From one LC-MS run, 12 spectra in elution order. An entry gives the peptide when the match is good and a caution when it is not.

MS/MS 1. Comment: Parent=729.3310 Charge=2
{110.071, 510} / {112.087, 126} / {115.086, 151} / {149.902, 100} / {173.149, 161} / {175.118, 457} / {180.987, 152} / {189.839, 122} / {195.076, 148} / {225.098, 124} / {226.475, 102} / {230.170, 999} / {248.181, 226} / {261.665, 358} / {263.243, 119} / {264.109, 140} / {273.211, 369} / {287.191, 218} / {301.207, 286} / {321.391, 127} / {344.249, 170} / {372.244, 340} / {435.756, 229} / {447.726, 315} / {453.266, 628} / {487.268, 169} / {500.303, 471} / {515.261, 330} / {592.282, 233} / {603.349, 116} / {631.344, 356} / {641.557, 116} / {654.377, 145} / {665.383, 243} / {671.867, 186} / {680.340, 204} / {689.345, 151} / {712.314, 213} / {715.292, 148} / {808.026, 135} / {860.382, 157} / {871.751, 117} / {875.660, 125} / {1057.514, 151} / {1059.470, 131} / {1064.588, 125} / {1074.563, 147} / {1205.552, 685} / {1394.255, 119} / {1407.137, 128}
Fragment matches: 175.12 y1 | 301.21 b1 | 372.24 b2 | 500.30 b3 | 631.34 b4 | 592.28 y5-H3PO4 | 860.38 y7-H3PO4 | 1059.47 y9-H3PO4 | 447.73 b7-H3PO4 2+ | 1057.51 b8-H3PO4 | 273.21 a1 | 344.25 a2 | 603.35 a4 | 680.34 parent-H3PO4 2+ | 110.07 imm H | 112.09 imm R-NH3 | 230.17 whole tag
Leading candidate: [TMT6plex]-AAQMHS[Phospho]GYQR
Confidence: 0.99
Theoretical neutral mass: 1456.6485 Da
Precursor error: -0.7 ppm
Backbone bonds with an ion: 5 of 9
Order not shown by the fragments: H5-Q9

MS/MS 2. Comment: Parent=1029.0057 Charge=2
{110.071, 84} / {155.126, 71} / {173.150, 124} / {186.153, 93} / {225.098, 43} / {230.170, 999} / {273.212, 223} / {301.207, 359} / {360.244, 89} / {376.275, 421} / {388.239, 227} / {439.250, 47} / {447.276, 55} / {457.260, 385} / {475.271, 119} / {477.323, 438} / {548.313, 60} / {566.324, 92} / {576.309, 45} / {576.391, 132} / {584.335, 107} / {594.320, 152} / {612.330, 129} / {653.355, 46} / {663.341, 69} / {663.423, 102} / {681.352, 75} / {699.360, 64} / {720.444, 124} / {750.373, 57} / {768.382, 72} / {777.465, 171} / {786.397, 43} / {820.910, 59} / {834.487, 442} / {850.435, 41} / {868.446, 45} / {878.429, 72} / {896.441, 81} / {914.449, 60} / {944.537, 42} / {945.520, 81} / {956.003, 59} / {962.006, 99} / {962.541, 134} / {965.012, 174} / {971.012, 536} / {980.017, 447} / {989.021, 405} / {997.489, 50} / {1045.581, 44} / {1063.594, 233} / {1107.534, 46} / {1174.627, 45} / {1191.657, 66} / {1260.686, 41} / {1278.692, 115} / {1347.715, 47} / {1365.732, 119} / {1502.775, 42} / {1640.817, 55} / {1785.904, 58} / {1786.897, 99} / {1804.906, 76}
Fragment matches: 376.28 y1 | 477.32 y2 | 576.39 y3 | 663.42 y4 | 720.44 y5 | 777.47 y6 | 834.49 y7 | 962.54 y8 | 1063.59 y9 | 1191.66 y10 | 301.21 b1 | 388.24 b2 | 475.27 b3 | 612.33 b4 | 699.36 b5 | 944.54 y8-H2O | 945.52 y8-NH3 | 1045.58 y9-H2O | 1174.63 y10-NH3 | 1347.72 y12-H3PO4 | 786.40 y14-H3PO4 2+ | 457.26 b3-H2O | 594.32 b4-H2O | 681.35 b5-H2O | 768.38 b6-H3PO4 | 896.44 b7-H3PO4 | 997.49 b8-H3PO4 | 273.21 a1 | 360.24 a2 | 447.28 a3 | 584.34 a4 | 980.02 parent-H3PO4 2+ | 225.10 internal SH | 110.07 imm H | 230.17 whole tag
Leading candidate: [TMT6plex]-ASSHSS[Phospho]QTQGGGSVTK[TMT6plex]
Confidence: 0.75
Other possibilities: [TMT6plex]-ASSHSSQT[Phospho]QGGGSVTK[TMT6plex] (prob. 0.15); [TMT6plex]-ASSHS[Phospho]SQTQGGGSVTK[TMT6plex] (prob. 0.05)

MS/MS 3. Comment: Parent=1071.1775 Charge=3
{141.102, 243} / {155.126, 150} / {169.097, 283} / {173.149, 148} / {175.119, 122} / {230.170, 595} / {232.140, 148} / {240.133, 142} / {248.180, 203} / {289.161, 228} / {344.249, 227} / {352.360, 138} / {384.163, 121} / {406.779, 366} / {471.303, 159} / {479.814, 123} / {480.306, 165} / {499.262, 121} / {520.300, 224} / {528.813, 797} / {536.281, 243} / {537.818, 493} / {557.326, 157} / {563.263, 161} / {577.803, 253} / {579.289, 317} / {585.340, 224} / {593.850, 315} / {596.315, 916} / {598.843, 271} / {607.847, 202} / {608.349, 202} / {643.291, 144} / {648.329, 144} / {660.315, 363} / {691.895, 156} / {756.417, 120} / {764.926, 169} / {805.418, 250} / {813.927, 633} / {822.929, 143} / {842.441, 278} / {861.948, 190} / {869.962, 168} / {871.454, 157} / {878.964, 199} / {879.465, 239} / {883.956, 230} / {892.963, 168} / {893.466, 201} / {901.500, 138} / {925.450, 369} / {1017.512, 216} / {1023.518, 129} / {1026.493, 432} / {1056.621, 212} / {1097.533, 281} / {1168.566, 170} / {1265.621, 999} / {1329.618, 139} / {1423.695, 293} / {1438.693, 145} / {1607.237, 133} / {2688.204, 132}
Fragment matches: 175.12 y1 | 232.14 y2 | 563.26 y5 | 660.32 y6 | 1329.62 y14 | 577.80 b5 2+ | 499.26 y5-CH4SO | 596.32 y6-CH4SO | 643.29 y6-NH3 | 925.45 y10-CH4SO | 1026.49 y11-CH4SO | 1097.53 y12-CH4SO | 1168.57 y13-CH4SO | 1265.62 y14-CH4SO | 1423.70 y16-CH4SO | 406.78 b3-H3PO4 2+ | 471.30 b4-H3PO4 2+ | 1056.62 b5-H3PO4 | 528.81 b5-H3PO4 2+ | 557.33 b6-H3PO4 2+ | 607.85 b7-H3PO4 2+ | 648.33 b7-NH3 2+ | 691.90 b9-H3PO4 2+ | 756.42 b10-H3PO4 2+ | 813.93 b11-H3PO4 2+ | 842.44 b12-H3PO4 2+ | 892.96 b13-H3PO4 2+ | 240.13 internal PAA | 230.17 whole tag | 608.35 b7-H3PO4 2+ iso1 | 893.47 b13-H3PO4 2+ iso1
Leading candidate: [TMT6plex]-RK[TMT6plex]S[Phospho]EDGTPAEDGTPAATGGSQPPSM[Oxidation]GR
Confidence: 0.99
Theoretical neutral mass: 3210.5018 Da
Precursor error: +2.8 ppm
Backbone bonds with an ion: 6 of 26
Order not shown by the fragments: R1-D5, G6-T13, P14-Q21, P23-M25

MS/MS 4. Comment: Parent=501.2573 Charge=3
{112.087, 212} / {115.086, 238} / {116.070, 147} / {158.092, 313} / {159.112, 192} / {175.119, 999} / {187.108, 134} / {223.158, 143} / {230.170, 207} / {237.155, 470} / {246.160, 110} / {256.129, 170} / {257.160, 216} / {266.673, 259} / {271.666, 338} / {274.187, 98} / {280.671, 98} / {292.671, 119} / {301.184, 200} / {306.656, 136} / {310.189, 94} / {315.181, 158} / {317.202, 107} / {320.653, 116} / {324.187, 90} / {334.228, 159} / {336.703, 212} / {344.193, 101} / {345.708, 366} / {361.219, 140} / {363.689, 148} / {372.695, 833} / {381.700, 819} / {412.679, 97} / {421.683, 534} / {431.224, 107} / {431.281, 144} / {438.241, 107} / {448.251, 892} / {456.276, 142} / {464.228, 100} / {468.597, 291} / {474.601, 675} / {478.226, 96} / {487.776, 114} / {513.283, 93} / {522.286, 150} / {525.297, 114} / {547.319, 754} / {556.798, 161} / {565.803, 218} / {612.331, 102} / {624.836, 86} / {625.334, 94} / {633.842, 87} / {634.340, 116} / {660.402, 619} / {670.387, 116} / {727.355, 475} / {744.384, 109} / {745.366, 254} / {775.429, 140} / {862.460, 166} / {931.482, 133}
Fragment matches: 175.12 y1 | 274.19 y2 | 361.22 y3 | 448.25 y4 | 547.32 y5 | 660.40 y6 | 775.43 y7 | 862.46 y8 | 317.20 b1 | 237.16 b2 2+ | 320.65 b3 2+ | 421.68 b5 2+ | 478.23 b6 2+ | 158.09 y1-NH3 | 257.16 y2-NH3 | 344.19 y3-NH3 | 431.22 y4-NH3 | 931.48 y9-H3PO4 | 456.28 b2-NH3 | 271.67 b3-H3PO4 2+ | 315.18 b4-H3PO4 2+ | 744.38 b5-H3PO4 | 372.70 b5-H3PO4 2+ | 412.68 b5-H2O 2+ | 522.29 b8-H3PO4 2+ | 565.80 b9-H3PO4 2+ | 468.60 parent-H3PO4 3+ | 159.11 internal VS-CO | 187.11 internal VS | 112.09 imm R-NH3 | 230.17 whole tag
Leading candidate: [TMT6plex]-SRS[Phospho]SDIVSSVR
Confidence: 0.95
Other possibilities: [TMT6plex]-SRSS[Phospho]DIVSSVR (prob. 0.05)
Theoretical neutral mass: 1500.7500 Da
Precursor error: +0.0 ppm
Backbone bonds with an ion: 10 of 10
Order not shown by the fragments: none

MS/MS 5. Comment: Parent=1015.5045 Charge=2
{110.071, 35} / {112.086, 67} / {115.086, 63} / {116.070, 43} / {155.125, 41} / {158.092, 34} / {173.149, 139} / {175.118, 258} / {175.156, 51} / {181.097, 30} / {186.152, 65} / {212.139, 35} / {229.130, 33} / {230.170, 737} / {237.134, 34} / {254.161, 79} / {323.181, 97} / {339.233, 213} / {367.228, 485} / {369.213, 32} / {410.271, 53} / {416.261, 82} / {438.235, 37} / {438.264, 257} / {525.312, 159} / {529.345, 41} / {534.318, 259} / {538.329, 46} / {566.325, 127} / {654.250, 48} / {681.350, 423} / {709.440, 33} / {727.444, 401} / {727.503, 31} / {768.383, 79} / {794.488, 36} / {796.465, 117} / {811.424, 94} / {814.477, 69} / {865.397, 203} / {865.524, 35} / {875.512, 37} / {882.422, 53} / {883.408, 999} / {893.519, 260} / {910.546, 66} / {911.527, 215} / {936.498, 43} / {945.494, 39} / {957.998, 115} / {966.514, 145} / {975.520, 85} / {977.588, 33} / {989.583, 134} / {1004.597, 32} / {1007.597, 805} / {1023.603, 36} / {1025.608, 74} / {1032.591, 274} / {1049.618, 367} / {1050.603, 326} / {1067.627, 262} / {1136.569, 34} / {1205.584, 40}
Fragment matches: 175.12 y1 | 416.26 y4 | 529.35 y5 | 727.44 y7 | 367.23 b1 | 438.26 b2 | 566.33 b3 | 681.35 b4 | 768.38 b5 | 883.41 b6 | 1136.57 b8 | 158.09 y1-NH3 | 229.13 y2-NH3 | 709.44 y7-H2O | 796.47 y8-H3PO4 | 1049.62 y10-H3PO4 | 525.31 y10-H3PO4 2+ | 865.40 b6-H2O | 1205.58 b9-H3PO4 | 339.23 a1 | 410.27 a2 | 538.33 a3 | 966.51 parent-H3PO4 2+ | 254.16 internal PR | 369.21 internal PTLG | 110.07 imm H | 112.09 imm R-NH3 | 230.17 whole tag
Leading candidate: [TMT6plex]-HAQDSDPRS[Phospho]PTLGIAR
Confidence: 0.98
Theoretical neutral mass: 2028.9945 Da
Precursor error: -0.0 ppm
Backbone bonds with an ion: 11 of 15
Order not shown by the fragments: P7-R8, P10-T11, G13-A15

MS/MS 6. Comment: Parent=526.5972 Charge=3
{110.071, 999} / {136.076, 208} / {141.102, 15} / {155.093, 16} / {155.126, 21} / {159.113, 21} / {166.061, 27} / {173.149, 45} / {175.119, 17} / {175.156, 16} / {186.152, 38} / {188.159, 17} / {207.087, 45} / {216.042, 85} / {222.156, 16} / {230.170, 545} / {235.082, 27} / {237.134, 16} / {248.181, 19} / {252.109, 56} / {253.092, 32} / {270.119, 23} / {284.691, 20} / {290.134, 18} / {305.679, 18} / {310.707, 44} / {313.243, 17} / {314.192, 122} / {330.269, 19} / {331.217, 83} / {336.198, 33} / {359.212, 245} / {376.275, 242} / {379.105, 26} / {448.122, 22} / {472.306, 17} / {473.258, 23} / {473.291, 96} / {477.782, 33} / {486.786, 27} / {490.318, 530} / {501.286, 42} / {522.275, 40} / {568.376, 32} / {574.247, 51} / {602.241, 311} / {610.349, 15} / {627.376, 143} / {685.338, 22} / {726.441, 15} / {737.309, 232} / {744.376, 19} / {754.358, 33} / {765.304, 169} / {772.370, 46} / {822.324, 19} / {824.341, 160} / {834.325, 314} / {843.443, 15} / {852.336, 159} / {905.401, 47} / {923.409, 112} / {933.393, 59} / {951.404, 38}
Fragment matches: 376.28 y1 | 490.32 y2 | 627.38 y3 | 314.19 y3 2+ | 726.44 y4 | 359.21 b1 | 602.24 b2 | 765.30 b3 | 852.34 b4 | 951.40 b5 | 472.31 y2-H2O | 473.29 y2-NH3 | 610.35 y3-NH3 | 305.68 y3-NH3 2+ | 834.33 b4-H2O | 933.39 b5-H2O | 331.22 a1 | 574.25 a2 | 737.31 a3 | 824.34 a4 | 923.41 a5 | 237.13 internal VH | 252.11 internal HN | 110.07 imm H | 136.08 imm Y | 216.04 imm Y(ph) | 230.17 whole tag
Leading candidate: [TMT6plex]-EY[Phospho]YSVHNK[TMT6plex]
Confidence: 0.70
Other possibilities: [TMT6plex]-EYY[Phospho]SVHNK[TMT6plex] (prob. 0.25)

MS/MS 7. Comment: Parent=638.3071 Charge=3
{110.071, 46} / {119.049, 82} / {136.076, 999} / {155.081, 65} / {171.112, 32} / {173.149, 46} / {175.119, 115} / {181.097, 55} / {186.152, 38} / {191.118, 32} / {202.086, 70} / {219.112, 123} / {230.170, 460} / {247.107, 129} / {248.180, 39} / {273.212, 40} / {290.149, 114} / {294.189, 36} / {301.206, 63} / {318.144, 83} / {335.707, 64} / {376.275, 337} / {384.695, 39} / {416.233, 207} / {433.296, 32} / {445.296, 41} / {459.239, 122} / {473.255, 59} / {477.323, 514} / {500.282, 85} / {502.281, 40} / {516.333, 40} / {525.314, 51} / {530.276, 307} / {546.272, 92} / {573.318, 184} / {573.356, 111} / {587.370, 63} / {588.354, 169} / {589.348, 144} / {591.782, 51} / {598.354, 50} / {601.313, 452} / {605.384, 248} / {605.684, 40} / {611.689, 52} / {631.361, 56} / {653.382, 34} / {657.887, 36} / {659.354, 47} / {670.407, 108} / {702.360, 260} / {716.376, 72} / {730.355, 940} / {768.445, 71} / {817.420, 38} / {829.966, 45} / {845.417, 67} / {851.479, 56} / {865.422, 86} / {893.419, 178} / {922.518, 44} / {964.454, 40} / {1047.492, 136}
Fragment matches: 376.28 y1 | 477.32 y2 | 605.38 y3 | 768.45 y4 | 301.21 b1 | 416.23 b2 | 473.26 b3 | 530.28 b4 | 601.31 b5 | 730.36 b6 | 893.42 b7 | 964.45 b8 | 587.37 y3-H2O | 588.35 y3-NH3 | 294.19 y3-H2O 2+ | 851.48 y5-H3PO4 | 922.52 y6-H3PO4 | 1047.49 b9-H3PO4 | 273.21 a1 | 502.28 a4 | 573.32 a5 | 702.36 a6 | 865.42 a7 | 136.08 imm Y | 230.17 whole tag
Leading candidate: [TMT6plex]-ADGGAEYAT[Phospho]YQTK[TMT6plex]
Confidence: 0.99
Theoretical neutral mass: 1911.9021 Da
Precursor error: -1.4 ppm
Backbone bonds with an ion: 12 of 12
Order not shown by the fragments: none

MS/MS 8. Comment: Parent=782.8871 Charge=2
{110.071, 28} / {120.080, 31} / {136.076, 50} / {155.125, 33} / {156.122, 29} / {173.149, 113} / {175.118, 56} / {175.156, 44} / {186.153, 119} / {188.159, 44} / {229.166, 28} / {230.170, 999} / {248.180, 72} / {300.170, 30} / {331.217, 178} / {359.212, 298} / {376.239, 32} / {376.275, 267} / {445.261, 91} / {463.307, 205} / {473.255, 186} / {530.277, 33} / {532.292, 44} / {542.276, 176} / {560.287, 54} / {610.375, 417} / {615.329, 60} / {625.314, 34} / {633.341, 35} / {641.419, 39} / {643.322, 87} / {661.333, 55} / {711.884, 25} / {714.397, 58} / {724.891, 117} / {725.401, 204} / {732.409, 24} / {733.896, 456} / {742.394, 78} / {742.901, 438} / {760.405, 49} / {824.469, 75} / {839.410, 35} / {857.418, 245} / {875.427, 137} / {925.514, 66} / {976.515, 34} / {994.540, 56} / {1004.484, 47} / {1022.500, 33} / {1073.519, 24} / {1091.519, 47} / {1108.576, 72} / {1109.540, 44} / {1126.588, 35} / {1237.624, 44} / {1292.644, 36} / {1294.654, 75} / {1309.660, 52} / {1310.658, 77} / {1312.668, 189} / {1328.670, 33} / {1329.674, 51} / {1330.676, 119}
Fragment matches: 376.28 y1 | 463.31 y2 | 610.38 y3 | 725.40 y4 | 824.47 y5 | 925.51 y6 | 359.21 b1 | 473.26 b2 | 994.54 y7-H3PO4 | 1108.58 y8-H3PO4 | 542.28 b3-H3PO4 | 643.32 b4-H3PO4 | 742.39 b5-H3PO4 | 857.42 b6-H3PO4 | 1004.48 b7-H3PO4 | 1091.52 b8-H3PO4 | 331.22 a1 | 445.26 a2 | 733.90 parent-H3PO4 2+ | 120.08 imm F | 230.17 whole tag
Leading candidate: [TMT6plex]-ENS[Phospho]TVDFSK[TMT6plex]
Confidence: 0.55
Other possibilities: [TMT6plex]-ENST[Phospho]VDFSK[TMT6plex] (prob. 0.45)

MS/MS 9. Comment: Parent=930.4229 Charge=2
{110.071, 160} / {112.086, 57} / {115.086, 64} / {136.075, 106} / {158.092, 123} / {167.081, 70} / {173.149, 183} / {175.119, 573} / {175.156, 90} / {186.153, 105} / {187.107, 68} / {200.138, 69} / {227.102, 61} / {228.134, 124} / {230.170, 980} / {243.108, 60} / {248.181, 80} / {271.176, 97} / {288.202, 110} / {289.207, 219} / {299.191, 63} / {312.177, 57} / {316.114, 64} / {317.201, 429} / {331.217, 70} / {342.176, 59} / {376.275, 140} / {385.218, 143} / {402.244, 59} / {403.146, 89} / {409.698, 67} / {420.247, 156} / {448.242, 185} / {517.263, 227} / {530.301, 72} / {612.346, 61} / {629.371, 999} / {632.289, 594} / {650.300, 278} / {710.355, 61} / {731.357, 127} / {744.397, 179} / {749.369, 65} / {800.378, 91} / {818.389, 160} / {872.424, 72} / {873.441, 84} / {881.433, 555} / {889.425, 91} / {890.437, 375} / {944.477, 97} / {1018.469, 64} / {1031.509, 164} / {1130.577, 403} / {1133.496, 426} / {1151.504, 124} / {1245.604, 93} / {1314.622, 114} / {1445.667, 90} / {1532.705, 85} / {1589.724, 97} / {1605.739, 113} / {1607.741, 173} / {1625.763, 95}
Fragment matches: 175.12 y1 | 288.20 y2 | 402.24 y3 | 530.30 y4 | 629.37 y5 | 744.40 y6 | 873.44 y7 | 944.48 y8 | 1031.51 y9 | 1130.58 y10 | 1245.60 y11 | 317.20 b1 | 448.24 b2 | 158.09 y1-NH3 | 271.18 y2-NH3 | 385.22 y3-NH3 | 612.35 y5-NH3 | 1314.62 y12-H3PO4 | 1445.67 y13-H3PO4 | 517.26 b3-H3PO4 | 632.29 b4-H3PO4 | 731.36 b5-H3PO4 | 818.39 b6-H3PO4 | 889.43 b7-H3PO4 | 1018.47 b8-H3PO4 | 1133.50 b9-H3PO4 | 289.21 a1 | 420.25 a2 | 881.43 parent-H3PO4 2+ | 187.11 internal VS | 200.14 internal VQ-CO | 228.13 internal VQ | 243.11 internal QN | 316.11 internal AED | 342.18 internal VQN | 403.15 internal SAED | 112.09 imm R-NH3 | 230.17 whole tag
Leading candidate: [TMT6plex]-SMS[Phospho]DVSAEDVQNLR
Confidence: 0.99
Theoretical neutral mass: 1858.8335 Da
Precursor error: -1.2 ppm
Backbone bonds with an ion: 13 of 13
Order not shown by the fragments: none

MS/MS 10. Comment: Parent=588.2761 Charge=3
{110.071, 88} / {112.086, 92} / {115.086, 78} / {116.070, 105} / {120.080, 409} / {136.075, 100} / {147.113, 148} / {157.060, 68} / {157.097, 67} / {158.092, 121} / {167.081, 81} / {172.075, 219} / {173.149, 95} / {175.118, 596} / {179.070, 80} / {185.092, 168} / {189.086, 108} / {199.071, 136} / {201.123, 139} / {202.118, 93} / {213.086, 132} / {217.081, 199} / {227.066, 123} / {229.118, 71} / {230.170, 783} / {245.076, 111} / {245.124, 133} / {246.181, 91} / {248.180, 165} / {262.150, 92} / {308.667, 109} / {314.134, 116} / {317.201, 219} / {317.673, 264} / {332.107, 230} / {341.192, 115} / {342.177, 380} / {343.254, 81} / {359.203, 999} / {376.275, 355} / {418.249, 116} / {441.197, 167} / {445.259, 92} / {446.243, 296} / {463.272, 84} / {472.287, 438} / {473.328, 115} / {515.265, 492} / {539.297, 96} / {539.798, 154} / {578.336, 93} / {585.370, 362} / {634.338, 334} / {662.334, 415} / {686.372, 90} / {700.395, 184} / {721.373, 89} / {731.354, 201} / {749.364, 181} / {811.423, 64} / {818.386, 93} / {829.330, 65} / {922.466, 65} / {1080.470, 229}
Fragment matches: 175.12 y1 | 262.15 y2 | 359.20 y3 | 472.29 y4 | 585.37 y5 | 700.40 y6 | 317.20 b1 | 446.24 b2 | 158.09 y1-NH3 | 245.12 y2-NH3 | 341.19 y3-H2O | 342.18 y3-NH3 | 811.42 y7-H2O | 515.27 b3-H3PO4 | 662.33 b4-H3PO4 | 749.36 b5-H3PO4 | 829.33 b5-H2O | 1080.47 b8-H3PO4 | 418.25 a2 | 157.10 internal PS-CO | 167.08 internal PS-H2O | 185.09 internal PS | 189.09 internal SE-CO | 199.07 internal SE-H2O | 201.12 internal DL-CO | 217.08 internal SE | 227.07 internal ED-H2O | 229.12 internal DL | 245.08 internal ED | 332.11 internal SED | 112.09 imm R-NH3 | 120.08 imm F | 230.17 whole tag
Leading candidate: [TMT6plex]-SES[Phospho]FSSEDLIPSR
Confidence: 0.98
Theoretical neutral mass: 1761.8025 Da
Precursor error: +2.2 ppm
Backbone bonds with an ion: 8 of 12
Order not shown by the fragments: S3-E7

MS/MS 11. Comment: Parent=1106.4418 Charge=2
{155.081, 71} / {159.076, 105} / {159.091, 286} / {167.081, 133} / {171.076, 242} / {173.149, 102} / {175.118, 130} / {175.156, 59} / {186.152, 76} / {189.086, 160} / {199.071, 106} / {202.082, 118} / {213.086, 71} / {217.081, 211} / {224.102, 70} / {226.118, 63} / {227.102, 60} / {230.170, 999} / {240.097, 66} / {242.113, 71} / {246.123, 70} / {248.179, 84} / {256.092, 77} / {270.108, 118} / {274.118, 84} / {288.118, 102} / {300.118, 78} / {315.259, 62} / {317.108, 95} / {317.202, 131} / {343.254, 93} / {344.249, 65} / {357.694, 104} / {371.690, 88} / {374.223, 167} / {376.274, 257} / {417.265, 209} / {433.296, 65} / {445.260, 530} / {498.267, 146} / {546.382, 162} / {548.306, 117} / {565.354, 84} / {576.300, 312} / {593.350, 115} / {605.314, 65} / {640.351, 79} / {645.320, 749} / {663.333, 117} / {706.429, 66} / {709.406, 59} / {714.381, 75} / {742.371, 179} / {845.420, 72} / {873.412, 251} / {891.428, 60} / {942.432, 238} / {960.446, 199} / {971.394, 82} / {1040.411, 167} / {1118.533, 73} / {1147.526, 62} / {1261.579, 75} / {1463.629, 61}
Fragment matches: 317.20 b1 | 374.22 b2 | 445.26 b3 | 576.30 b4 | 971.39 b7 | 159.08 y2-H2O | 288.12 y3-H2O | 645.32 b5-H3PO4 | 742.37 b6-H3PO4 | 873.41 b7-H3PO4 | 960.45 b8-H3PO4 | 1040.41 b8-H2O | 417.27 a3 | 548.31 a4 | 317.11 internal NSD | 159.09 imm W | 230.17 whole tag
Leading candidate: [TMT6plex]-SGAMS[Phospho]PMSWNSDASTSEAS
Confidence: 0.85
Theoretical neutral mass: 2210.8700 Da
Precursor error: -0.4 ppm
Backbone bonds with an ion: 5 of 18
Order not shown by the fragments: S5-M7, S8-S19

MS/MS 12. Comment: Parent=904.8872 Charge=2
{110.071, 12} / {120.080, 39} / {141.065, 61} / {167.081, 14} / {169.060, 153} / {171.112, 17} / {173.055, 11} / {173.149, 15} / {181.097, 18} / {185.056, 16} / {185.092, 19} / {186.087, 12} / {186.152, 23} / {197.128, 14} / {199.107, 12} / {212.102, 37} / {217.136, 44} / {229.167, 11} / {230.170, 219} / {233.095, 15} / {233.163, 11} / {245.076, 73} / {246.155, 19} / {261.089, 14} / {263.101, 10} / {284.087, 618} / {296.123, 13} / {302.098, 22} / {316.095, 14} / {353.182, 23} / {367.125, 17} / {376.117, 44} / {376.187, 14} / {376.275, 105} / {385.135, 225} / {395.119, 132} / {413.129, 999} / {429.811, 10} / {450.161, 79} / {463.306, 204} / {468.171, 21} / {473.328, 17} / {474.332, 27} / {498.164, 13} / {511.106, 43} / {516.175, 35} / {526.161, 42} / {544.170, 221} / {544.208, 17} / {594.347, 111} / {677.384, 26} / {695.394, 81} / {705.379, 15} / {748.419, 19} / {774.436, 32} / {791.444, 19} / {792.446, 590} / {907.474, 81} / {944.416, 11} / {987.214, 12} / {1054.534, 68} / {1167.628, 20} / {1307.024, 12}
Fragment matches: 376.28 y1 | 463.31 y2 | 594.35 y3 | 695.39 y4 | 792.45 y5 | 907.47 y6 | 1054.53 y7 | 1167.63 y8 | 511.11 b4 | 677.38 y4-H2O | 774.44 y5-H2O | 169.06 b2-H3PO4 | 284.09 b3-H3PO4 | 413.13 b4-H3PO4 | 544.17 b5-H3PO4 | 171.11 internal PT-CO | 173.06 internal GD | 181.10 internal PT-H2O | 199.11 internal PT | 233.10 internal TM | 245.08 internal DE | 261.09 internal EM | 263.10 internal FD | 302.10 internal GDE | 376.12 internal DEM | 376.19 internal IFD | 120.08 imm F | 230.17 whole tag
Leading candidate: [Acetyl]-S[Phospho]GDEMIFDPTMSK[TMT6plex]
Confidence: 0.99
Theoretical neutral mass: 1807.7612 Da
Precursor error: -0.8 ppm
Backbone bonds with an ion: 9 of 12
Order not shown by the fragments: S1-E4

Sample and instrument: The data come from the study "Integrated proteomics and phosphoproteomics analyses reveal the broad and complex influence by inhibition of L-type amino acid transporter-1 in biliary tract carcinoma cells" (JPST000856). The sample comes from Homo sapiens. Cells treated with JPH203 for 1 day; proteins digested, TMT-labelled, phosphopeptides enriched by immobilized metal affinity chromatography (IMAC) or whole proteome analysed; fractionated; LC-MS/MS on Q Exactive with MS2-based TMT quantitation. Digestion: trypsin. Spectra from Q Exactive.